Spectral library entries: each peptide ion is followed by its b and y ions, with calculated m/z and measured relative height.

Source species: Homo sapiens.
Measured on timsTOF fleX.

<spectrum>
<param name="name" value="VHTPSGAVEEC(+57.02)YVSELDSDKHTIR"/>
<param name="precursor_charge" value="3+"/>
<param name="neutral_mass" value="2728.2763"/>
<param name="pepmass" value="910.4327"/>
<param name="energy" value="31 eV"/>
<mz>237.13 327.71 338.18 654.40 715.32 856.46 971.49 1104.52 1196.56 1247.08 1399.72</mz>
<intensity>26.61 7.20 43.90 64.01 25.17 38.13 40.28 33.81 100.00 68.36 7.92</intensity>
<ann>"b2" "y5^2+" "b3" "y5" "b13^2+" "y7" "y8" "y19^2+" "y21^2+" "y22^2+" "y12"</ann>
</spectrum>

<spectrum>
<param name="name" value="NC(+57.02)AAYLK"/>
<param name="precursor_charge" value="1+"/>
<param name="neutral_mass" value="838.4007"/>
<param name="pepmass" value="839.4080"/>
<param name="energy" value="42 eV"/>
<mz>275.08 346.12 417.16 423.26 494.30 565.33 580.22 693.30 725.37</mz>
<intensity>39.60 55.03 100.00 96.00 30.88 48.32 45.63 73.14 8.72</intensity>
<ann>"b2" "b3" "b4" "y3" "y4" "y5" "b5" "b6" "y6"</ann>
</spectrum>

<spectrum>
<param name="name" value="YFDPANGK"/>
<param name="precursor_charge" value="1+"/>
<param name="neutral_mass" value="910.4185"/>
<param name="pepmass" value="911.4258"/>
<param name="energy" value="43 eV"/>
<mz>318.18 389.21 486.27 594.26 601.29 708.30 765.32</mz>
<intensity>46.66 6.00 100.00 32.01 39.33 13.33 27.34</intensity>
<ann>"y3" "y4" "y5" "b5" "y6" "b6" "b7"</ann>
</spectrum>